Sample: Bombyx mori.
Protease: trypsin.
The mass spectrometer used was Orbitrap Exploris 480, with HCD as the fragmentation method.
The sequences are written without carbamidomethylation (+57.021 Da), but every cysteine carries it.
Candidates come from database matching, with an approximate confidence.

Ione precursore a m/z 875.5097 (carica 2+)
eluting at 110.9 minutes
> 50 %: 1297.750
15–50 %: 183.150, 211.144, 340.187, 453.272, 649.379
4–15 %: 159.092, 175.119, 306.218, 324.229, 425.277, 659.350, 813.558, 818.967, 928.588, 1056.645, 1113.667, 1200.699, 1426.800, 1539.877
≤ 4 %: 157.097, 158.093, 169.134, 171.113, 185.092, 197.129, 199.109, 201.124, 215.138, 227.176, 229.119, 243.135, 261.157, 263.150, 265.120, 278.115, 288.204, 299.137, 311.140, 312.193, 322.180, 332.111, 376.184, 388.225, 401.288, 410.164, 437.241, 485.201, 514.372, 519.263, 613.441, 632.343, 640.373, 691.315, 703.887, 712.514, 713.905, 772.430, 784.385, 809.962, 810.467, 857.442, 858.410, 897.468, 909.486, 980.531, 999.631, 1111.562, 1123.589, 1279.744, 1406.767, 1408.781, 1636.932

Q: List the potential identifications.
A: LPLEPSGGADTVVLLIR
Match confidence: 99%

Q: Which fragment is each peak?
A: [(1297.750, "y13"), (211.144, "b2"), (340.187, "internal PLE"), (453.272, "b4"), (183.150, "a2"), (649.379, "y13^2"), (1200.699, "y12"), (1426.800, "y14"), (324.229, "b3"), (1113.667, "y11"), (1539.877, "y15"), (425.277, "a4"), (813.558, "y7"), (175.119, "y1"), (818.967, "y16^2"), (928.588, "y8"), (306.218, "b3-H2O"), (1056.645, "y10"), (243.135, "internal LE"), (1408.781, "y14-H2O"), (613.441, "y5"), (514.372, "y4"), (401.288, "y3"), (999.631, "y9"), (1279.744, "y13-H2O"), (185.092, "internal PS"), (712.514, "y6"), (288.204, "y2"), (215.138, "internal LE-CO"), (157.097, "internal PS-CO"), (201.124, "internal TV"), (485.201, "internal PSGGAD"), (810.467, "y16-H2O^2+i"), (640.373, "y13-H2O^2"), (713.905, "y14^2"), (299.137, "internal PSGG"), (809.962, "y16-H2O^2"), (227.176, "internal LL"), (158.093, "y1-NH3"), (437.241, "internal PLEP"), (1636.932, "y16")]

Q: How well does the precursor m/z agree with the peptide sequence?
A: Referenced to the computed m/z of 875.5091, the error is +0.7 ppm.

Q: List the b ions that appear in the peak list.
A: b2, b3 and b4.

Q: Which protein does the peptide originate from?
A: UBX domain-containing protein (101739090, A0A8R1WNE8), residues 350 to 366.